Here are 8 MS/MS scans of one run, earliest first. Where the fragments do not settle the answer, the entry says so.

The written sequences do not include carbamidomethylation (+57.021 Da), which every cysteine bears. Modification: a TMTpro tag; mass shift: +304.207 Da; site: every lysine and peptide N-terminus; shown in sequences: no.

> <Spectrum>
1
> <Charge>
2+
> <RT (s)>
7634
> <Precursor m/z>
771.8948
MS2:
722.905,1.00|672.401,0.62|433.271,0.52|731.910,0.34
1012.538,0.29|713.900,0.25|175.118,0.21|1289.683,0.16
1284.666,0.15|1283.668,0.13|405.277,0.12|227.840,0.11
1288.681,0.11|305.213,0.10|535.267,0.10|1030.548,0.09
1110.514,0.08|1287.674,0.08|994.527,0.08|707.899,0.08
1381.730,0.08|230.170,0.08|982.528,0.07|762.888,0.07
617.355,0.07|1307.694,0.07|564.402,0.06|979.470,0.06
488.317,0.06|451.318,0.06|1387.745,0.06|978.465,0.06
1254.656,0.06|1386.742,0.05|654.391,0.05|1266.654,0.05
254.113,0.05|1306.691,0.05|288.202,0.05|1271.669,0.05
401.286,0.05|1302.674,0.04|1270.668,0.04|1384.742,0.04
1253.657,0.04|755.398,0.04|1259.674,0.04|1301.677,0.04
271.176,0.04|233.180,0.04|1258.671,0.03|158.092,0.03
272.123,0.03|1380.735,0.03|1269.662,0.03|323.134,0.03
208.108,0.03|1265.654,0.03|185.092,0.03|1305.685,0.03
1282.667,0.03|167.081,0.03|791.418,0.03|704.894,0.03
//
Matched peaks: 158.092 is y1-NH3 | 167.081 is PS-H2O internal | 175.118 is y1 | 185.092 is PS internal | 254.113 is PSS-H2O internal | 271.176 is y2-NH3 | 272.123 is PSS internal | 288.202 is y2 | 305.213 is intact tag | 401.286 is y3 | 405.277 is a1 | 433.271 is b1 | 488.317 is y4 | 617.355 is b3 | 654.391 is y6-H2O | 672.401 is y6 | 722.905 is parent-H3PO4²⁺ | 762.888 is parent-H2O²⁺ | 1012.538 is y10-H3PO4 | 1110.514 is y10
Sequence: QPSSS[+79.9663]PSSIIR (likely, 80%) / QPSS[+79.9663]SPSSIIR (unlikely, 15%)

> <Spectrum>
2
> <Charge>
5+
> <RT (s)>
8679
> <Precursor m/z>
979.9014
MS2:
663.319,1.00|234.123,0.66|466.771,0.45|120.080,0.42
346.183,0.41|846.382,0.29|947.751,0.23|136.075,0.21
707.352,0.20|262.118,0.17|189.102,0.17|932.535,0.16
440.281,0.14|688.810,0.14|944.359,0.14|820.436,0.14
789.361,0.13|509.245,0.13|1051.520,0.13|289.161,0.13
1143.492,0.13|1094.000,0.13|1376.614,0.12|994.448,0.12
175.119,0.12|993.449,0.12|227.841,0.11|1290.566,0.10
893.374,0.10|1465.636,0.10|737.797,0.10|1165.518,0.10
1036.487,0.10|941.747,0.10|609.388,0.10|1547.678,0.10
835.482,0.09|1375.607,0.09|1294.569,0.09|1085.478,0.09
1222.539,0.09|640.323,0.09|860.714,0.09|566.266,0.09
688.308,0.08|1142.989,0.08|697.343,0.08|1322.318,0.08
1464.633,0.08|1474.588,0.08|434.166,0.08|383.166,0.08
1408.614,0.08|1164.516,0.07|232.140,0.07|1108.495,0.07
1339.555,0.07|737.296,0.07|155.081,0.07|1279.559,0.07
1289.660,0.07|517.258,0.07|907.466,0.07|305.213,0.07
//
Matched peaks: 305.213 is intact tag | 466.771 is y6²⁺ | 609.388 is y3 | 663.319 is y9²⁺ | 707.352 is b4 | 820.436 is b5 | 835.482 is y5 | 907.466 is b6 | 932.535 is y6 | 1051.520 is b8
Sequence: SEEGLSSGLGSGVGGKPEEESPSTLLRPSHS[+79.9663]PEPPEGTK (unlikely, 25%) / SEEGLSSGLGSGVGGKPEEES[+79.9663]PSTLLRPSHSPEPPEGTK (unlikely, 15%) / SEEGLSSGLGS[+79.9663]GVGGKPEEESPSTLLRPSHSPEPPEGTK (unlikely, 5%) / anything else (possible, 55%)

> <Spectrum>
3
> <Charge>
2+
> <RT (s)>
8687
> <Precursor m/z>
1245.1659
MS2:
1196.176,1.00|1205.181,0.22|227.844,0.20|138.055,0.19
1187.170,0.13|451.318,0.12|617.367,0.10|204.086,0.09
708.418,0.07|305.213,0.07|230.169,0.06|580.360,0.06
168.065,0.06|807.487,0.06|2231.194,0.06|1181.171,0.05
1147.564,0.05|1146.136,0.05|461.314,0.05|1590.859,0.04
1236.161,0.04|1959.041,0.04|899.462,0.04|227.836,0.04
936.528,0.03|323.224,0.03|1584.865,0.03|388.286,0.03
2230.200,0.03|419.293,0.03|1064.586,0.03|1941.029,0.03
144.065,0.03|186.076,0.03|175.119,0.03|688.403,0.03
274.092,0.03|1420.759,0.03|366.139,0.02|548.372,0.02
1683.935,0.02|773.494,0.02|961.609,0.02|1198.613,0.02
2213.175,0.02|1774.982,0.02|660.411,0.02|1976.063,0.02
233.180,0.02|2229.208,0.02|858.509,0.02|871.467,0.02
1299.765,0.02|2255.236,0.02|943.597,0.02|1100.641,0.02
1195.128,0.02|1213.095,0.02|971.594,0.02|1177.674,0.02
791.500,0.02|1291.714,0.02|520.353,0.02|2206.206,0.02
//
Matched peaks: 305.213 is intact tag | 451.318 is y1 | 461.314 is b1 | 520.353 is a2 | 580.360 is y2 | 617.367 is b3-H3PO4 | 688.403 is b4-H3PO4 | 708.418 is y3 | 807.487 is y4 | 858.509 is b6-H3PO4 | 871.467 is a5 | 899.462 is b5 | 936.528 is y5 | 971.594 is b7-H3PO4 | 1064.586 is y6 | 1100.641 is b8-H3PO4 | 1177.674 is y7 | 1196.176 is parent-H3PO4²⁺ | 1198.613 is b8 | 1236.161 is parent-H2O²⁺ | 1291.714 is y8 | 1420.759 is y9 | 1584.865 is b12-H3PO4 | 1590.859 is y11 | 1683.935 is b13-H3PO4 | 1774.982 is y13 | 1941.029 is b15-H3PO4
Sequence: RSS[+79.9663]AIGIENIQEVQEK (possible, 60%) / RS[+79.9663]SAIGIENIQEVQEK (unlikely, 35%)

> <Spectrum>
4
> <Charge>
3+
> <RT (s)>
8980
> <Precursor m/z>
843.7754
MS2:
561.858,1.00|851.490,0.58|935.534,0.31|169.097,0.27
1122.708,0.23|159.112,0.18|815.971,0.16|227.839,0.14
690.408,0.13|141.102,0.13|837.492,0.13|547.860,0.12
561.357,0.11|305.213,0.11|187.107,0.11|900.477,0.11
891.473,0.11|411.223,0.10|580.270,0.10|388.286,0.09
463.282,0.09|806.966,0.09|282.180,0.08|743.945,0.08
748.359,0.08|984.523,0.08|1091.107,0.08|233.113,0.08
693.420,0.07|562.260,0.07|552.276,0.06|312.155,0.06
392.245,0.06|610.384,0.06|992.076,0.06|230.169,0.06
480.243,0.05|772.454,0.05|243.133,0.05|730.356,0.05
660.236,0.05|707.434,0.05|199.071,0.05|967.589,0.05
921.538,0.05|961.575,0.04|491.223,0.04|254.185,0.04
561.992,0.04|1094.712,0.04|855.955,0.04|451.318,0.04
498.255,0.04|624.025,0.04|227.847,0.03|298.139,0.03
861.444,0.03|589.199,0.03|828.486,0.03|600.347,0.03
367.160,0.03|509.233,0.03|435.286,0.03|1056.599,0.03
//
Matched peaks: 141.102 is AP-CO internal | 159.112 is SV-CO internal | 169.097 is AP internal | 187.107 is SV internal | 233.113 is y2 | 243.133 is IE internal | 282.180 is PAI internal | 305.213 is intact tag | 392.245 is b1 | 411.223 is PAIE internal | 435.286 is a2 | 463.282 is b2 | 498.255 is PAIES internal | 561.858 is b5²⁺ | 610.384 is b6²⁺ | 690.408 is b4 | 693.420 is b8-H3PO4²⁺ | 730.356 is y7 | 743.945 is b9-H3PO4²⁺ | 772.454 is b10-H3PO4²⁺ | 815.971 is b11-H3PO4²⁺ | 851.490 is b12-H3PO4²⁺ | 855.955 is b11-H2O²⁺ | 891.473 is b12-H2O²⁺ | 900.477 is b12²⁺ | 935.534 is b14-H3PO4²⁺ | 984.523 is b14²⁺ | 992.076 is b15-H3PO4²⁺ | 1056.599 is b16-H3PO4²⁺ | 1094.712 is a5 | 1122.708 is b5
Sequence: SAVQKPPS[+79.9663]TGSAPAIESVD (probable, 95%)
Monoisotopic mass: 2528.3020 Da
Precursor error: +0.9 ppm
Cleavages seen: 8 of 18
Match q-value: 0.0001

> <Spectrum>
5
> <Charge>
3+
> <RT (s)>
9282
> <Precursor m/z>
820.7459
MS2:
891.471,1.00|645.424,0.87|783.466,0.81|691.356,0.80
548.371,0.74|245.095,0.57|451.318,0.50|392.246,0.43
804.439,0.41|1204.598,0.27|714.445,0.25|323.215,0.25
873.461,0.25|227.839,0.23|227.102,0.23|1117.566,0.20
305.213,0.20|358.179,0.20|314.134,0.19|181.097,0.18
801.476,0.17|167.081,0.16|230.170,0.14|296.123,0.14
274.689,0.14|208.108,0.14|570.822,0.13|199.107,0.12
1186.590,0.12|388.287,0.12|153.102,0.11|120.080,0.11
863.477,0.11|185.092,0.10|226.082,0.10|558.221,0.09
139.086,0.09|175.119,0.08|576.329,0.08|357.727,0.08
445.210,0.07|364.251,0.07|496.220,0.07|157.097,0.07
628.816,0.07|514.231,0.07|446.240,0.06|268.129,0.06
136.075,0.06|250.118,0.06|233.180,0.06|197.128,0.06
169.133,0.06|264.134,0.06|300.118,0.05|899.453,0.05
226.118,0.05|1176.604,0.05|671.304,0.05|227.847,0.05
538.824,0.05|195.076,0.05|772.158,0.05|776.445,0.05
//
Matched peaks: 157.097 is PS-CO internal | 167.081 is PS-H2O internal | 185.092 is PS internal | 199.107 is PE-CO internal | 227.102 is PE internal | 245.095 is PM[+15.9949] internal | 274.689 is y2²⁺ | 296.123 is SPE-H2O internal | 300.118 is PSD internal | 305.213 is intact tag | 314.134 is SPE internal | 323.215 is y3²⁺ | 357.727 is y4-H3PO4²⁺ | 358.179 is PM[+15.9949]L internal | 364.251 is a1 | 392.246 is b1 | 445.210 is SPM[+15.9949]L internal | 451.318 is y1 | 548.371 is y2 | 558.221 is PESPM[+15.9949] internal | 576.329 is b3 | 628.816 is y8²⁺ | 645.424 is y3 | 671.304 is PESPM[+15.9949]L internal | 691.356 is b4 | 714.445 is y4-H3PO4 | 776.445 is a5 | 801.476 is y5-H3PO4 | 804.439 is b5 | 863.477 is a6 | 873.461 is b6-H2O | 891.471 is b6 | 899.453 is y5 | 1117.566 is b8 | 1176.604 is a9 | 1186.590 is b9-H2O | 1204.598 is b9
Sequence: SPSDLSPESPM[+15.9949]LSS[+79.9663]PPK (confident, 98%)
Monoisotopic mass: 2459.2152 Da
Precursor error: +0.3 ppm
Cleavages seen: 11 of 16
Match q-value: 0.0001

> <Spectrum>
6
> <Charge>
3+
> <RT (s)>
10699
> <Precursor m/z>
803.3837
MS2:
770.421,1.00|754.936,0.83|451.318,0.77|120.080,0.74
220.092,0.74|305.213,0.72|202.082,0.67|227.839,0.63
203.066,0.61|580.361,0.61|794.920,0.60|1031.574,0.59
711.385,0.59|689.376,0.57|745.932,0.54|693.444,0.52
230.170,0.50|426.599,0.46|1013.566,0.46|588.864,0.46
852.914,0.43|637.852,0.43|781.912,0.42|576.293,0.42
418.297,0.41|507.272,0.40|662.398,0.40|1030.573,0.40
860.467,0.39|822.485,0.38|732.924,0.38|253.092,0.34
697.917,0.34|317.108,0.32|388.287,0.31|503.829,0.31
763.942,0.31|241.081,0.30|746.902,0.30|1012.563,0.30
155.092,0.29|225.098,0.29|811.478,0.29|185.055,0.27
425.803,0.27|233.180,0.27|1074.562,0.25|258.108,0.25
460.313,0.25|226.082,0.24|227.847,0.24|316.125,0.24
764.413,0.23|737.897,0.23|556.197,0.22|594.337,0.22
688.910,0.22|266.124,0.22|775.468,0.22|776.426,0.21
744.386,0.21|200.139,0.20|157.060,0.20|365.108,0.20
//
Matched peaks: 120.080 is imm. F | 202.082 is y2-H2O | 203.066 is y2-NH3 | 220.092 is y2 | 305.213 is intact tag | 316.125 is y3-H2O | 317.108 is y3-NH3 | 418.297 is b1 | 425.803 is b2²⁺ | 460.313 is b3-H3PO4²⁺ | 503.829 is b4-H3PO4²⁺ | 594.337 is b5-H3PO4²⁺ | 637.852 is b6-H3PO4²⁺ | 711.385 is b7-H3PO4²⁺ | 746.902 is b8-H3PO4²⁺ | 852.914 is b9²⁺ | 860.467 is b10-H3PO4²⁺
Sequence: LKS[+79.9663]ST[+79.9663]SFANIQENSN (possible, 60%) / LKS[+79.9663]STS[+79.9663]FANIQENSN (unlikely, 15%) / LKSS[+79.9663]T[+79.9663]SFANIQENSN (unlikely, 10%) / LKS[+79.9663]S[+79.9663]TSFANIQENSN (unlikely, 10%)

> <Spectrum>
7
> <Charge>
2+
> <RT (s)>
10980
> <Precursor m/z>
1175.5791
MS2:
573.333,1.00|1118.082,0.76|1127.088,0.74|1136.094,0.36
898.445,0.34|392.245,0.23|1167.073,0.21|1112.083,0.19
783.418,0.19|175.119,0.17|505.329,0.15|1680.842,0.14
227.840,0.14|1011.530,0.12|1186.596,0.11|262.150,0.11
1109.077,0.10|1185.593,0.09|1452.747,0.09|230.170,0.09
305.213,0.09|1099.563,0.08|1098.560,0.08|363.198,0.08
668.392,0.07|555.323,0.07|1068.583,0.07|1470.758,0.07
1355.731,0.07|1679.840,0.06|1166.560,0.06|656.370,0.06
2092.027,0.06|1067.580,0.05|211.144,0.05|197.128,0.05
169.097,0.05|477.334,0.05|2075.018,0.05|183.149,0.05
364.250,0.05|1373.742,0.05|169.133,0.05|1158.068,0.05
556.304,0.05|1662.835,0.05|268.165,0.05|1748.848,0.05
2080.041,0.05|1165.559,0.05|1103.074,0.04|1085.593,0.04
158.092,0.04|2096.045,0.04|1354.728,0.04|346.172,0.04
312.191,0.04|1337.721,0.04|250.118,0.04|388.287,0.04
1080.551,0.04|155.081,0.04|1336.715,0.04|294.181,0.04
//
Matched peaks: 155.081 is PG internal | 158.092 is y1-NH3 | 175.119 is y1 | 183.149 is PL-CO internal | 211.144 is PL internal | 262.150 is y2 | 268.165 is PGL internal | 294.181 is PLT-H2O internal | 305.213 is intact tag | 312.191 is PLT internal | 346.172 is y3-NH3 | 363.198 is y3 | 364.250 is a1 | 392.245 is b1 | 477.334 is a2 | 505.329 is b2 | 555.323 is y5-H2O | 556.304 is y5-NH3 | 573.333 is y5 | 656.370 is y6-H3PO4 | 668.392 is b3 | 783.418 is b4 | 898.445 is b5 | 1011.530 is b6 | 1067.580 is y11-H3PO4 | 1068.583 is y11-H3PO4 13C | 1080.551 is b7-H2O | 1098.560 is b7 | 1099.563 is b7 13C | 1165.559 is y11 | 1166.560 is parent-H2O²⁺ | 1167.073 is parent-NH3²⁺ | 1185.593 is b8 | 1186.596 is b8 13C | 1354.728 is y14-H3PO4 | 1355.731 is y14-H3PO4 13C | 1452.747 is b11 | 1679.840 is b14-H3PO4
Sequence: SIYDDISSPGLGST[+79.9663]PLTSR (probable, 95%)
Monoisotopic mass: 2349.1426 Da
Precursor error: +0.5 ppm
Cleavages seen: 13 of 18

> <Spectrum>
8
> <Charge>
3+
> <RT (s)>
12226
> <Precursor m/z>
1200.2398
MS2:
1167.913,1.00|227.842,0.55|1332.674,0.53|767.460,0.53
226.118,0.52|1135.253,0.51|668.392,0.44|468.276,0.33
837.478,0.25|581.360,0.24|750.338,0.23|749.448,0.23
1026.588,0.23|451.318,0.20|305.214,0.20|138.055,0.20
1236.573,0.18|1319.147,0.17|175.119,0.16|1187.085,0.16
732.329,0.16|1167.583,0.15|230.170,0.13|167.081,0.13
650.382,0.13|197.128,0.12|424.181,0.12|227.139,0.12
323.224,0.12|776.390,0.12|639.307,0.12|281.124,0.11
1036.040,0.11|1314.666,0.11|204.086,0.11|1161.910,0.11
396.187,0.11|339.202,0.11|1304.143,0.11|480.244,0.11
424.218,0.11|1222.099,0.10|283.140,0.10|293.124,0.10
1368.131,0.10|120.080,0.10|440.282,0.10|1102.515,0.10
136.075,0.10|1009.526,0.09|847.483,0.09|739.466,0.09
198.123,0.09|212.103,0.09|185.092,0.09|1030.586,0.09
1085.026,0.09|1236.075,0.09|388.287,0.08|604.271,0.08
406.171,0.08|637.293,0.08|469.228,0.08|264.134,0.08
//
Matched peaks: 120.080 is imm. F | 136.075 is imm. Y | 175.119 is y1 | 305.214 is intact tag | 440.282 is a1 | 468.276 is b1 | 581.360 is b2 | 650.382 is b3-H2O | 668.392 is b3 | 739.466 is a4 | 749.448 is b4-H2O | 750.338 is y13²⁺ | 767.460 is b4 | 837.478 is y7 | 1009.526 is y9 | 1030.586 is b7-H3PO4 | 1085.026 is b17-H3PO4²⁺ | 1167.583 is parent-H3PO4³⁺ | 1187.085 is y22-H3PO4²⁺ | 1236.075 is y22²⁺ | 1236.573 is y22²⁺ 13C | 1314.666 is y12-H2O | 1332.674 is y12
Sequence: YLSVPPS[+79.9663]PNISTSESRS[+79.9663]PPEGDTTLFLSR (likely, 70%) / YLSVPPS[+79.9663]PNISTSES[+79.9663]RSPPEGDTTLFLSR (unlikely, 5%) / anything else (unlikely, 25%)

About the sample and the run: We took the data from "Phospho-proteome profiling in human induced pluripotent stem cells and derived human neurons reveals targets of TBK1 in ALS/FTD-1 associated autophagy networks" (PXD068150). The sample comes from Homo sapiens. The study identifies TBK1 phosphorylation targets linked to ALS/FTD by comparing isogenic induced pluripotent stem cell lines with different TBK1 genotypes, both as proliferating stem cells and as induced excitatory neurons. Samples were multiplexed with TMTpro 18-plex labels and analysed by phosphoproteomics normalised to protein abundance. Protease used: trypsin. Fragmentation was carried out by HCD.